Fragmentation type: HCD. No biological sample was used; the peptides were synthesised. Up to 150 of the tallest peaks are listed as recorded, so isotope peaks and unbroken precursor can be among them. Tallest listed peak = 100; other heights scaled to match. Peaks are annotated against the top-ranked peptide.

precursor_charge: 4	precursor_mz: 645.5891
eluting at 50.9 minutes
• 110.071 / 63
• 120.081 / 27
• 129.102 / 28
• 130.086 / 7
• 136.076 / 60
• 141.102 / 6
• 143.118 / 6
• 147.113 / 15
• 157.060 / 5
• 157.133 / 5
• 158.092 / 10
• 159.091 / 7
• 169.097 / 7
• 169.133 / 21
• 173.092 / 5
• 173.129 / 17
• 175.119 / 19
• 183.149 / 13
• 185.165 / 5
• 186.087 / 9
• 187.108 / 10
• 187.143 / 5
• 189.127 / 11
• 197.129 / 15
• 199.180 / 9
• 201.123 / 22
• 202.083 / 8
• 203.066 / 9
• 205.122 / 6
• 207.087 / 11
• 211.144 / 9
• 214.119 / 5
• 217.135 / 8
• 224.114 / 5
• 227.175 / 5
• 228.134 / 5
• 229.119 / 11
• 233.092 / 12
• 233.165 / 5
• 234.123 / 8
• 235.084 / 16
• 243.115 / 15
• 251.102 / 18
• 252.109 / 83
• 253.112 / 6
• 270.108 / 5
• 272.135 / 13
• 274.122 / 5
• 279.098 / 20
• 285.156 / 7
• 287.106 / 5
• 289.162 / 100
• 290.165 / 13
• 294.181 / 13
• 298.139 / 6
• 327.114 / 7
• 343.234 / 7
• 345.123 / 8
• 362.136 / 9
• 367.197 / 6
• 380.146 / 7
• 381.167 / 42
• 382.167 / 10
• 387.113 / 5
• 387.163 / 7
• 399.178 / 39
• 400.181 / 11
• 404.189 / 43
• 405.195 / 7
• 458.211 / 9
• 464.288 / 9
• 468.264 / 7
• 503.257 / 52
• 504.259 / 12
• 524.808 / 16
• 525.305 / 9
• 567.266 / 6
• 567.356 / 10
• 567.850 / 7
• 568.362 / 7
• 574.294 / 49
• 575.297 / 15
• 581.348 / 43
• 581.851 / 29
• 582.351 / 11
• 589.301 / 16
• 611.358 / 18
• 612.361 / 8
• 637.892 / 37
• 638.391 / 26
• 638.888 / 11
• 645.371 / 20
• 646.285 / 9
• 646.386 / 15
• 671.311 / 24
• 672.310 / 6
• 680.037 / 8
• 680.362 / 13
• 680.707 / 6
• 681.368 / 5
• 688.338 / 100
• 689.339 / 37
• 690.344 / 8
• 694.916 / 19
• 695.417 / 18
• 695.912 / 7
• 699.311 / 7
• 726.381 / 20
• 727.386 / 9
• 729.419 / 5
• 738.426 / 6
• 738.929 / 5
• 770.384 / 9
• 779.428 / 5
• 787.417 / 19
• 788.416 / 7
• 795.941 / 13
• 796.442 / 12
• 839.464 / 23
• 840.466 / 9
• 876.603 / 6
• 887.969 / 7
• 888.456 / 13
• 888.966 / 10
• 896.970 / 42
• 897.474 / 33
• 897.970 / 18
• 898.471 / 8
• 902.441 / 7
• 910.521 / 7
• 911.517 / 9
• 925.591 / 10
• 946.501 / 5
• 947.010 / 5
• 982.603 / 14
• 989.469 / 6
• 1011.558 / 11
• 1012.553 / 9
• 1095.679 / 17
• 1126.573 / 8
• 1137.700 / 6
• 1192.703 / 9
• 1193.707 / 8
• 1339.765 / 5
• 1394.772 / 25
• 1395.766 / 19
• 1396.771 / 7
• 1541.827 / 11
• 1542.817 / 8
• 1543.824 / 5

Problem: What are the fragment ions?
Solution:
  175.119 y1
  289.162 y2
  404.189 y3
  503.257 y4
  574.294 y5
  688.338 y6
  902.441 y8
  989.469 y9
  252.109 b2
  399.178 b3
  567.266 b5
  779.428 b7
  468.264 b8++
  524.808 b9++
  581.348 b10++
  637.892 b11++
  694.916 b12++
  738.426 b13++
  795.941 b14++
  839.464 b15++
  896.970 b16++
  946.501 b17++
  158.092 y1-NH3
  272.135 y2-NH3
  387.163 y3-NH3
  671.311 y6-NH3
  770.384 y7-NH3
  235.084 b2-NH3
  381.167 b3-H2O
  729.419 b13-H2O++
  887.969 b16-H2O++
  888.456 b16-NH3++
  224.114 a2
  141.102 PA-CO internal
  169.097 PA internal
  186.087 NA internal
  199.180 LL-CO internal
  202.083 NS internal
  203.066 SD internal
  214.119 VN internal
  227.175 LL internal
  228.134 IN internal
  285.156 VNA internal
  400.181 DVNA internal
  110.071 H immonium
  120.081 F immonium
  253.112 b2 isotope
  290.165 y2 isotope
  382.167 b3-H2O isotope
  405.195 y3 isotope
  504.259 y4 isotope
  525.305 b9++ isotope
  575.297 y5 isotope
  581.851 b10++ isotope
  582.351 b10++ 2nd isotope
  638.391 b11++ isotope
  638.888 b11++ 2nd isotope
  672.310 y6-NH3 isotope
  689.339 y6 isotope
  690.344 y6 2nd isotope
  695.417 b12++ isotope
  695.912 b12++ 2nd isotope
  738.929 b13++ isotope
  796.442 b14++ isotope
  888.966 b16-NH3++ isotope
  897.474 b16++ isotope
  897.970 b16++ 2nd isotope
  898.471 b16++ 3rd isotope
  947.010 b17++ isotope

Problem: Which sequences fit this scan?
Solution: {"HNFPALVRLLINSDSDVNAVDNR": 0.99}